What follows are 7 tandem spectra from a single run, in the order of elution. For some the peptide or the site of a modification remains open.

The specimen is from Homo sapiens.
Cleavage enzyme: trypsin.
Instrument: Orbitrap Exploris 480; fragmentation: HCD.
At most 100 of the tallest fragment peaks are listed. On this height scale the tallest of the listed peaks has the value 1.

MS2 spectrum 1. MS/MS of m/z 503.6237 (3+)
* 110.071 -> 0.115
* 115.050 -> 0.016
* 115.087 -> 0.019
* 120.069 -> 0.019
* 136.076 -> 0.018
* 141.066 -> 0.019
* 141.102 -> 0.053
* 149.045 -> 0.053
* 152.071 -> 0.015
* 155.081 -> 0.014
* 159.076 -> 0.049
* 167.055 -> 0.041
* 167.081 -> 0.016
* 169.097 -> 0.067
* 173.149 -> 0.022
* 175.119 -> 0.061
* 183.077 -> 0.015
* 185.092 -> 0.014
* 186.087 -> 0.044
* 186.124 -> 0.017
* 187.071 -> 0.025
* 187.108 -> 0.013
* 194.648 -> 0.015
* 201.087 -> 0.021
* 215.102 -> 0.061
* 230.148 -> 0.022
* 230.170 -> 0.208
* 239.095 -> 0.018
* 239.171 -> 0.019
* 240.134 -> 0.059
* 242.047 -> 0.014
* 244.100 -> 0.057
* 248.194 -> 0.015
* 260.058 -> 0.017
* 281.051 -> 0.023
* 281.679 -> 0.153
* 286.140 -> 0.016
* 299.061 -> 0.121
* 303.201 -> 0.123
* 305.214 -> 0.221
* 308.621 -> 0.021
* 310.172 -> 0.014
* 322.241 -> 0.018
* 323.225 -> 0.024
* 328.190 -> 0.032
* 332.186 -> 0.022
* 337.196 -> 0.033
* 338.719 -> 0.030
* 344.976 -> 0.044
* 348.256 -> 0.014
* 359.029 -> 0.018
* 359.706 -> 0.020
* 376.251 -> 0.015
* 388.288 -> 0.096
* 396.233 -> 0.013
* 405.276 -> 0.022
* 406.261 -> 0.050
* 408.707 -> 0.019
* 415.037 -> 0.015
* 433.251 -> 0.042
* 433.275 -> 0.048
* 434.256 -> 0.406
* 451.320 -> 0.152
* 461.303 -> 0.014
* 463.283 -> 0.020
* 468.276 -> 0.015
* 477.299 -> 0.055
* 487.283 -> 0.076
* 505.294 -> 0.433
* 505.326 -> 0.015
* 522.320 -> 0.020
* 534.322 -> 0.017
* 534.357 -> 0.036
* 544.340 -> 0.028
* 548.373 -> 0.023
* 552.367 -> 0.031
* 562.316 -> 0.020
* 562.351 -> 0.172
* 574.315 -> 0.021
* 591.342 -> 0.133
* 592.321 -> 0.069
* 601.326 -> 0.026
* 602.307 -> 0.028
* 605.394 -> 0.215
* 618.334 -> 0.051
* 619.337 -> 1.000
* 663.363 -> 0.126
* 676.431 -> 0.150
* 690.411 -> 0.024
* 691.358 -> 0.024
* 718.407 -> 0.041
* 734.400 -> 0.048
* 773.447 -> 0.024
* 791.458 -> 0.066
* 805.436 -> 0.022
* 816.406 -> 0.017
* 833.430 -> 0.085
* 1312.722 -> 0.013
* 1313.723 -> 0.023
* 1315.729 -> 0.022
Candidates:
  [TMTpro]-EANVDAAT[Dehydrated]K[TMTpro] 70%
Assigned peaks: y1 451.32 | y2 534.36 | y3 605.39 | y3^2+ 303.20 | y4 676.43 | y4^2+ 338.72 | y5 791.46 | y5^2+ 396.23 | b1 434.26 | b2 505.29 | b3 619.34 | b4 718.41 | b5 833.43 | y5-H2O 773.45 | b2-H2O 487.28 | b3-H2O 601.33 | b3-NH3 602.31 | b5-NH3 816.41 | a1 406.26 | a2 477.30 | a3 591.34 | a4 690.41 | a5 805.44 | internal-AT[Dehydrated] 155.08 | internal-DA-CO 159.08 | internal-AN 186.09 | internal-DA 187.07 | internal-VD-CO 187.11 | internal-VD 215.10 | internal-VDA 286.14 | intact tag 305.21

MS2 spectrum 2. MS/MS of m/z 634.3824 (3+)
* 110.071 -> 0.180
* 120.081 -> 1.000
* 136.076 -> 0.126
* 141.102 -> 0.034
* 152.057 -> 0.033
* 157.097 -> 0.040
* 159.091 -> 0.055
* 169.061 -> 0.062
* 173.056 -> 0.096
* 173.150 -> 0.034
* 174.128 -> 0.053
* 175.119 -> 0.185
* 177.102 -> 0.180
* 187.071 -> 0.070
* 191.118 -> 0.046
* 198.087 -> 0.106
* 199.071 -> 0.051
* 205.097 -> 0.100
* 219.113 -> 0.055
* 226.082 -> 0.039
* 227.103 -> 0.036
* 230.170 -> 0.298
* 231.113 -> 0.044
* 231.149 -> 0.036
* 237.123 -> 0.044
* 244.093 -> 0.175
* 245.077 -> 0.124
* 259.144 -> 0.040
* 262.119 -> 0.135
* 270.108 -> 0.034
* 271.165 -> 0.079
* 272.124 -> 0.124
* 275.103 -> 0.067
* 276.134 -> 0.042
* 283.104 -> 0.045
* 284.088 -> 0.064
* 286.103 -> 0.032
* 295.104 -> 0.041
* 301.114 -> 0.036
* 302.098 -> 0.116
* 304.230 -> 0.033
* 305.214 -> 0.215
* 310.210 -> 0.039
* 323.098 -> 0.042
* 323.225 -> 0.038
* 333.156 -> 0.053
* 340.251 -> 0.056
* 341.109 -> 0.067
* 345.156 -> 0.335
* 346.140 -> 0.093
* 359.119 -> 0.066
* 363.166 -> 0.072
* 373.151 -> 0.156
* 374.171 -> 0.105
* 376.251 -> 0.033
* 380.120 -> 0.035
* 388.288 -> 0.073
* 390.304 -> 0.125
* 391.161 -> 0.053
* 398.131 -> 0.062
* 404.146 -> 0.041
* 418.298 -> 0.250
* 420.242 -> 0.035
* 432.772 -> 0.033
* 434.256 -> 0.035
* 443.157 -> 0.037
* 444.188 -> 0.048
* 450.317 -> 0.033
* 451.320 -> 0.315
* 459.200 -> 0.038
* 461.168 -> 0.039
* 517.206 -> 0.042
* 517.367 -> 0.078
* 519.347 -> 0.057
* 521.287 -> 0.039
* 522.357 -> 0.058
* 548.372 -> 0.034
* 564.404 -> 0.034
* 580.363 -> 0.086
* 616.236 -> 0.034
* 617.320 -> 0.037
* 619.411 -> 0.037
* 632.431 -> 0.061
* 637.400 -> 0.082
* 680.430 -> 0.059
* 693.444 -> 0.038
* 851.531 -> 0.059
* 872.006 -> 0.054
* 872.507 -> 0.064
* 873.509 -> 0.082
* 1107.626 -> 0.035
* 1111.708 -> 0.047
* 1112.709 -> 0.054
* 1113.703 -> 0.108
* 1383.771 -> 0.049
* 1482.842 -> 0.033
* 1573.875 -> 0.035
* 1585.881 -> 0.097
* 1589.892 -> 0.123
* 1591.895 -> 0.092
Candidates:
  [TMTpro]-LVYLNEAWK[TMTpro]R at M+1 70%
Assigned peaks: y1 175.12 | y4^2+ 432.77 | y8 1383.77 | y9 1482.84 | b1 418.30 | b2 517.37 | b3 680.43 | a1 390.30 | immonium Y 136.08 | immonium W 159.09 | intact tag 305.21

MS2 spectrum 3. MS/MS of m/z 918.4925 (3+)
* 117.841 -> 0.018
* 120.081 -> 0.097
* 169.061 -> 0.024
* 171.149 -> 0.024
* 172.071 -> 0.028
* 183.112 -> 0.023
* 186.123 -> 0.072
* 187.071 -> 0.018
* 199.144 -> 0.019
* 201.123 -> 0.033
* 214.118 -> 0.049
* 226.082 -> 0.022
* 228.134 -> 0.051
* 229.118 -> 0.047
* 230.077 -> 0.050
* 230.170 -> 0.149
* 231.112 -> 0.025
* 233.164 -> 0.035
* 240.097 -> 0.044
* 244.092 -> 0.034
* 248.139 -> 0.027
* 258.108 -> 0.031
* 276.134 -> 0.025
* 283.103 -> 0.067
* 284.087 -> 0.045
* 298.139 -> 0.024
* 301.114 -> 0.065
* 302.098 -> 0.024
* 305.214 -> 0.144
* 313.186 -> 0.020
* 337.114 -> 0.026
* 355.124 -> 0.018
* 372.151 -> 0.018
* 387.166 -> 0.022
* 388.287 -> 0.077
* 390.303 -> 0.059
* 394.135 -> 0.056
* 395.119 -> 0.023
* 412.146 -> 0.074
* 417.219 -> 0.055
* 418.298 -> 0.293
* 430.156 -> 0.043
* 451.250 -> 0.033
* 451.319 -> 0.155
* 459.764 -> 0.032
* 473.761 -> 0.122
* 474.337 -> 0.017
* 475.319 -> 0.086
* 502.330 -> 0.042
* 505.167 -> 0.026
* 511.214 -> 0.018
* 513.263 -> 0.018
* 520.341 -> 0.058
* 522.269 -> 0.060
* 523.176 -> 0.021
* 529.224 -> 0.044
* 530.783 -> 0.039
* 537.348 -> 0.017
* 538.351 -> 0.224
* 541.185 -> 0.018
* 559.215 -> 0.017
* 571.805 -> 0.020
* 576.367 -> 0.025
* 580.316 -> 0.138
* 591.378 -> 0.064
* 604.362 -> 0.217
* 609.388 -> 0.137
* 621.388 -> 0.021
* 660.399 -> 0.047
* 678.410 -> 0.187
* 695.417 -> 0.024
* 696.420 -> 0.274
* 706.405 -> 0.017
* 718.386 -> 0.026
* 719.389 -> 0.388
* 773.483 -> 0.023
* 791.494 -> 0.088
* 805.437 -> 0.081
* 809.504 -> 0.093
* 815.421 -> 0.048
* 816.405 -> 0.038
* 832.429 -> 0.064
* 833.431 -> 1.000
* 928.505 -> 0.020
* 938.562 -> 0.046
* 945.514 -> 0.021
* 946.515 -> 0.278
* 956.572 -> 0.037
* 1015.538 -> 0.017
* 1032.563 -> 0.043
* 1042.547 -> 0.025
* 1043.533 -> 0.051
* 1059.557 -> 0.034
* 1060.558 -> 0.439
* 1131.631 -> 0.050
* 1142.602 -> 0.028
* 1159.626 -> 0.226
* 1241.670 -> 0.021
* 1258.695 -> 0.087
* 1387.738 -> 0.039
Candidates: unidentified

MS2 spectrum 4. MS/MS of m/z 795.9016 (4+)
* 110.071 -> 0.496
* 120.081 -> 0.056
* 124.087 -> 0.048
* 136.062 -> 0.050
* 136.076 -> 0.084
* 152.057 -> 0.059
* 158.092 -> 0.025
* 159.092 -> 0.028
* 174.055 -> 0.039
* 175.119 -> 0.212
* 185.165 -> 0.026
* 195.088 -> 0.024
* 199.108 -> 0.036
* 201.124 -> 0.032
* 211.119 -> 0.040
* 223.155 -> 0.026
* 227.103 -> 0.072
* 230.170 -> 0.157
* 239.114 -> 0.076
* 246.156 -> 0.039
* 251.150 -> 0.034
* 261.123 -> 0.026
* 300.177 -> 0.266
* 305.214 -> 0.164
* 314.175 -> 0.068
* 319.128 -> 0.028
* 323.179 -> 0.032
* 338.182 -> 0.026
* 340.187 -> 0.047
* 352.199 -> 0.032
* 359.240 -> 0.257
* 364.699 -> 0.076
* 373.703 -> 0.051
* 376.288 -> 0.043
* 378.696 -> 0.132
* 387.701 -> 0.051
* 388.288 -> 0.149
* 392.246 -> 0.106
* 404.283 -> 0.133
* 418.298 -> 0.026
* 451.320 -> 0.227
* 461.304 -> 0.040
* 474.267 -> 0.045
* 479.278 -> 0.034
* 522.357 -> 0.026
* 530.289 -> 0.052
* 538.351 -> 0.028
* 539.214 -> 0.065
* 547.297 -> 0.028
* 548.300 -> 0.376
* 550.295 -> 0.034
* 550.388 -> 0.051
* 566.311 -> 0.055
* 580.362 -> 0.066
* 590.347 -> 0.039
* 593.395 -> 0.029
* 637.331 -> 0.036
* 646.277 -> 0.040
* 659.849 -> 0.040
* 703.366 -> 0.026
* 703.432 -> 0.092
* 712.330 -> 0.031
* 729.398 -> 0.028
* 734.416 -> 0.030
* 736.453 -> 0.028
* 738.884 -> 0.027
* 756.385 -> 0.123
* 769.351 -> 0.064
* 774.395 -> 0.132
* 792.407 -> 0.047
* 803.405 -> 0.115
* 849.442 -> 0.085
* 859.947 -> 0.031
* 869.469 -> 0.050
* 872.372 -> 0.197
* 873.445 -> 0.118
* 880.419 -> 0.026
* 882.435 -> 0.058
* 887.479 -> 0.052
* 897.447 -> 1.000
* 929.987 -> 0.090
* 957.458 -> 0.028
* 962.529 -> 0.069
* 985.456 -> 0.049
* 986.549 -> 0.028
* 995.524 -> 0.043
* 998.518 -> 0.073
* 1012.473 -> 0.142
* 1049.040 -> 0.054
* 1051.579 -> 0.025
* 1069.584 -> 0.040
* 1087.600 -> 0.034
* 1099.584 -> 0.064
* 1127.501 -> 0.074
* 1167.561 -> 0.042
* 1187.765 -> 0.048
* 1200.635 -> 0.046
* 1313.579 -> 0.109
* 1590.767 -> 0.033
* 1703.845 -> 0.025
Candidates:
  [TMTpro]-SSS[Phospho]PELVTHLK[TMTpro]WDDPYYDIAR 95%
Error: -1.7 ppm
Assigned peaks: y1 175.12 | y2 246.16 | y3 359.24 | y4 474.27 | y5 637.33 | y7 897.45 | y8 1012.47 | y9 1127.50 | y10 1313.58 | y11^2+ 873.45 | y12^2+ 929.99 | y13^2+ 998.52 | y14^2+ 1049.04 | b1 392.25 | b2 479.28 | b3 646.28 | b5 872.37 | b6 985.46 | y1-NH3 158.09 | y7-NH3 880.42 | b3-H3PO4 548.30 | b5-H3PO4 774.40 | b6-H3PO4 887.48 | b7-H3PO4 986.55 | b8-H3PO4 1087.60 | b8-H2O 1167.56 | a6 957.46 | internal-PE-CO 199.11 | internal-VT 201.12 | internal-TH-CO 211.12 | internal-HL-CO 223.16 | internal-PE 227.10 | internal-TH 239.11 | internal-HL 251.15 | internal-PY 261.12 | internal-VTH 338.18 | internal-PEL 340.19 | internal-THL 352.20 | internal-DPYY 539.21 | internal-K[TMTpro]WD 734.42 | internal-K[TMTpro]WDD 849.44 | immonium H 110.07 | immonium Y 136.08 | immonium W 159.09 | intact tag 305.21

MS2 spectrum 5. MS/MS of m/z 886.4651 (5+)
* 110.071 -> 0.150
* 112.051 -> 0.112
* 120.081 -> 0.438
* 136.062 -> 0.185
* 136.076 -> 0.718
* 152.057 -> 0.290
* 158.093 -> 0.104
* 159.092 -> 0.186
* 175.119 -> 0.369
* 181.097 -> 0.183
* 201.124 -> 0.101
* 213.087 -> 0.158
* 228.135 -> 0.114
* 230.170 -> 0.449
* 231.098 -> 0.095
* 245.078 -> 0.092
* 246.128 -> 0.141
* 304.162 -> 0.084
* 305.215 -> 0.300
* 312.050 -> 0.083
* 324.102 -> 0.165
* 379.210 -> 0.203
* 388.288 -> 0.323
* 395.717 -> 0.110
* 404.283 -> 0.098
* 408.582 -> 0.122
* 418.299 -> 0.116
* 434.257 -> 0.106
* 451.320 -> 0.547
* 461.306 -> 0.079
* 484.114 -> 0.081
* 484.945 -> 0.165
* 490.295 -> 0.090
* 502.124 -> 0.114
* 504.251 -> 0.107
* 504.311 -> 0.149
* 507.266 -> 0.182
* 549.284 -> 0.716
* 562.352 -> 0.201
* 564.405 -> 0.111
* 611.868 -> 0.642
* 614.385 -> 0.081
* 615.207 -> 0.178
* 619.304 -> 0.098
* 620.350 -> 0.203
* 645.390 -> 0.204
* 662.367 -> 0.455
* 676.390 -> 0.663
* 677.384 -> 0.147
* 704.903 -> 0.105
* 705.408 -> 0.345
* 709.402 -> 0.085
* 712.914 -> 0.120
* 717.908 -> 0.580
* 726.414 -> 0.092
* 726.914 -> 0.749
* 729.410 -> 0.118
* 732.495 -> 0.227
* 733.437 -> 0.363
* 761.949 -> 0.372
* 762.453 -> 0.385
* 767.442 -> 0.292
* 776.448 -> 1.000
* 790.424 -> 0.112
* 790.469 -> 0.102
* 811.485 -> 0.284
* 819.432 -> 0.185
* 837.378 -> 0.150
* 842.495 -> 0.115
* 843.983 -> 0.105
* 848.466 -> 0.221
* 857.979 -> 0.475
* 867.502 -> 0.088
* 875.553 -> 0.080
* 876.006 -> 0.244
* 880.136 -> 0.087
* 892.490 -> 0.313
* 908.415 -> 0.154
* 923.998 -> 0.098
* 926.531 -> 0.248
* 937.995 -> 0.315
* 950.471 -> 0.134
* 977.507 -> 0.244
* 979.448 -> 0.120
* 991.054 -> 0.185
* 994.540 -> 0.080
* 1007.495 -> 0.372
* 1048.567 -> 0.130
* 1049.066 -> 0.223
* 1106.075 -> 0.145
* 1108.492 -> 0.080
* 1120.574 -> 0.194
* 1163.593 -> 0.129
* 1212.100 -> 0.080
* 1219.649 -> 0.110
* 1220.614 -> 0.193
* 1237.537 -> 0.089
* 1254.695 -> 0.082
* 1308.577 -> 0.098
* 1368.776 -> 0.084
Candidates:
  [TMTpro]-EDIQK[TMTpro]ETVYC[Carbamidomethyl]LNDDDETEVLK[TMTpro]EDIIQGFR at M+1 98%
Assigned peaks: y1 175.12 | y3 379.21 | y4 507.27 | y5 620.35 | y6 733.44 | y7 848.47 | y8 977.51 | y9^2+ 705.41 | y10^2+ 761.95 | y11^2+ 811.49 | y12^2+ 876.01 | y13^2+ 926.53 | y14^2+ 991.05 | y15^2+ 1048.57 | y16^2+ 1106.08 | y17^2+ 1163.59 | y18^2+ 1220.61 | b1 434.26 | b2 549.28 | b3 662.37 | b4 790.42 | b5^2+ 611.87 | b6^2+ 676.39 | b7^2+ 726.91 | b8^2+ 776.45 | b9^2+ 857.98 | b10^2+ 938.00 | b11^2+ 994.54 | y1-NH3 158.09 | y18-NH3^2+ 1212.10 | b7-H2O^2+ 717.91 | b8-H2O^2+ 767.44 | internal-TV 201.12 | internal-ET-H2O 213.09 | internal-LN 228.14 | internal-ET 231.10 | internal-DE 245.08 | internal-YC[Carbamidomethyl] 324.10 | internal-K[TMTpro]E 562.35 | internal-K[TMTpro]ED 677.38 | internal-LK[TMTpro]ED 790.47 | immonium F 120.08 | immonium Y 136.08 | intact tag 305.22 | y10^2+ M+1 762.45 | y15^2+ M+1 1049.07

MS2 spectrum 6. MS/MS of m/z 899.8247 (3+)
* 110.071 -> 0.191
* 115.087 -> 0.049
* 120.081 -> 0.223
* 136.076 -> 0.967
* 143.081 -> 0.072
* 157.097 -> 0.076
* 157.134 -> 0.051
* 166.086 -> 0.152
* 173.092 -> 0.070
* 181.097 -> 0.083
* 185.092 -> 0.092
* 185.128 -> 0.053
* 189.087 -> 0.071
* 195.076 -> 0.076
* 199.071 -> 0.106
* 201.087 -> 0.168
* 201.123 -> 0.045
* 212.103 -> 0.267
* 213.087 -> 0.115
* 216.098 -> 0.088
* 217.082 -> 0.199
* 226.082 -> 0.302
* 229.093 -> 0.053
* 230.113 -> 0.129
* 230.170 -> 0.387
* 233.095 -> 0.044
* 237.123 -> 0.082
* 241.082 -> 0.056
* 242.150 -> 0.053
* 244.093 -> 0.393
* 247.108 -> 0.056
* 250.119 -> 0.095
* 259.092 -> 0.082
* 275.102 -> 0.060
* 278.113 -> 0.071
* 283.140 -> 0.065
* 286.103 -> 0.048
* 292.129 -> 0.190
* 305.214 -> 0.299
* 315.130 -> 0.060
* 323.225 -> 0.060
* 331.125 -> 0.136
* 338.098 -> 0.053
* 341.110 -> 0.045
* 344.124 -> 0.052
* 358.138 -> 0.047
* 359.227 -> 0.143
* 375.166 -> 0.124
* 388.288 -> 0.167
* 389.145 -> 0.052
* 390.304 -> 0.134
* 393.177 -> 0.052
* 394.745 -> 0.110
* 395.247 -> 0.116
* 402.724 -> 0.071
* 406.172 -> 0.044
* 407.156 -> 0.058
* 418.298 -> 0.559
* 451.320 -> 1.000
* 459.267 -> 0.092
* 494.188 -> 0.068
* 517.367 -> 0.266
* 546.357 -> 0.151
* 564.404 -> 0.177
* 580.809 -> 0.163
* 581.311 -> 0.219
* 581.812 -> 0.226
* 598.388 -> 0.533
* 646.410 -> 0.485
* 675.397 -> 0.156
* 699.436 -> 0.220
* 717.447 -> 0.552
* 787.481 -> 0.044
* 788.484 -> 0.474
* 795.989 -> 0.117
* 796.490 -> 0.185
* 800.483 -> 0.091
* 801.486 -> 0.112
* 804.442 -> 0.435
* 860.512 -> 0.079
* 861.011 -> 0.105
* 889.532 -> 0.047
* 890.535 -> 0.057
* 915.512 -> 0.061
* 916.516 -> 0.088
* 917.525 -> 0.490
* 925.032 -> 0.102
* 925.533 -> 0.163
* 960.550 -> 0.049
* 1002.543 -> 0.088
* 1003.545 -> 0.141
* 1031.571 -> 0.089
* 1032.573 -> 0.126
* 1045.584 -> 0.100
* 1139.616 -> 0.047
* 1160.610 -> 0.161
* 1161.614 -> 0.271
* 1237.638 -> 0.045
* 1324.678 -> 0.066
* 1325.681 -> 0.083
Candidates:
  [TMTpro]-LQEEIQLK[TMTpro]EEAENNLAAF 99%
Error: +0.2 ppm; Specificity: one end was not made by the enzyme
Assigned peaks: y1 166.09 | y2 237.12 | b1 418.30 | b2 546.36 | b3 675.40 | b4 804.44 | b5 917.53 | b6 1045.58 | b8^2+ 795.99 | b9^2+ 860.51 | b10^2+ 925.03 | b11^2+ 960.55 | b8-NH3^2+ 787.48 | b10-NH3^2+ 916.52 | a1 390.30 | a5 889.53 | immonium F 120.08 | intact tag 305.21 | b8^2+ M+1 796.49 | b9^2+ M+1 861.01 | b10^2+ M+1 925.53

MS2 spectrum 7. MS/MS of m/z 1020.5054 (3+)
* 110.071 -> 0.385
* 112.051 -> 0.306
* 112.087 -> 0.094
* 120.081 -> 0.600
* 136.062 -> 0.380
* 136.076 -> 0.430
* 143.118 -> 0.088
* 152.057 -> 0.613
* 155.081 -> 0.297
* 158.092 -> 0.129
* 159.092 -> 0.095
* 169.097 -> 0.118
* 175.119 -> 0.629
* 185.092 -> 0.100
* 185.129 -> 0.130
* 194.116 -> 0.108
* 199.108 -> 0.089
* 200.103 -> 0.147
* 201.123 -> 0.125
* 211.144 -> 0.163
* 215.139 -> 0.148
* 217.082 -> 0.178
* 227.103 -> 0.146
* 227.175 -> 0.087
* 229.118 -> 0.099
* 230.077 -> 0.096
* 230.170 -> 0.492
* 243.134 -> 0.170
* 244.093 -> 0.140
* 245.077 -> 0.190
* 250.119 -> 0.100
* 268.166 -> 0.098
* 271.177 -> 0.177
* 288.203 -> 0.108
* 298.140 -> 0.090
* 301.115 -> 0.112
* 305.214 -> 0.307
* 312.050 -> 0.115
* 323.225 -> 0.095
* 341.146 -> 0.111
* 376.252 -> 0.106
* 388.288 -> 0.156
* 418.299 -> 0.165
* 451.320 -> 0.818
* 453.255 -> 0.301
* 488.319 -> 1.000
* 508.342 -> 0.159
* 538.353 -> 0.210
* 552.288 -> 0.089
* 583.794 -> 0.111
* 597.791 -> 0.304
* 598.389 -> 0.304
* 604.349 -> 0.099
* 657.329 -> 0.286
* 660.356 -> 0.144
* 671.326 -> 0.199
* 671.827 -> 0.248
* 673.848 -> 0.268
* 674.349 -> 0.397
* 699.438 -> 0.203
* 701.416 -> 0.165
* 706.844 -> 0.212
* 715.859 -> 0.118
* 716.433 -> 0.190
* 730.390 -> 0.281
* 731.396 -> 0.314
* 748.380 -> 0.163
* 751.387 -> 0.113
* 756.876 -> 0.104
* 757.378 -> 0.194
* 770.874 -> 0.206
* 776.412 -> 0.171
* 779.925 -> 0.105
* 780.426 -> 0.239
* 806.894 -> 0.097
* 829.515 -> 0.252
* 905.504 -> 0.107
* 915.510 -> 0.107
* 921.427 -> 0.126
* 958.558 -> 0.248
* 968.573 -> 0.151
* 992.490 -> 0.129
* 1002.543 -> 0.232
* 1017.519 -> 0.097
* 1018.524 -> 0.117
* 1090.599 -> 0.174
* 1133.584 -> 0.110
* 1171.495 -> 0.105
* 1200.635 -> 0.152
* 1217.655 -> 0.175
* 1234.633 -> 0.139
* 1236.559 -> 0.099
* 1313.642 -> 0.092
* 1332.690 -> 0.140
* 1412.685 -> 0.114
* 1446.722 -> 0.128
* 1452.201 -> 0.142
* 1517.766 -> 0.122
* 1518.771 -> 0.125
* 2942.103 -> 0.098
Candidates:
  [TMTpro]-SRELDEC[Carbamidomethyl]FAQANDQMEILDSLIR at M+2 99%
Assigned peaks: y1 175.12 | y2 288.20 | y4 488.32 | y6 716.43 | y7 829.52 | y8 958.56 | y10 1217.66 | y11 1332.69 | y12 1446.72 | y13 1517.77 | b5 905.50 | b5^2+ 453.26 | b7^2+ 597.79 | b8^2+ 671.33 | b9 1412.69 | b9^2+ 706.84 | b10^2+ 770.87 | y1-NH3 158.09 | y2-NH3 271.18 | y10-NH3 1200.64 | b6-NH3 1017.52 | internal-AND 301.12 | immonium R-NH3 112.09 | immonium F 120.08 | intact tag 305.21 | b8^2+ M+1 671.83 | b6-NH3 M+1 1018.52 | y13 M+1 1518.77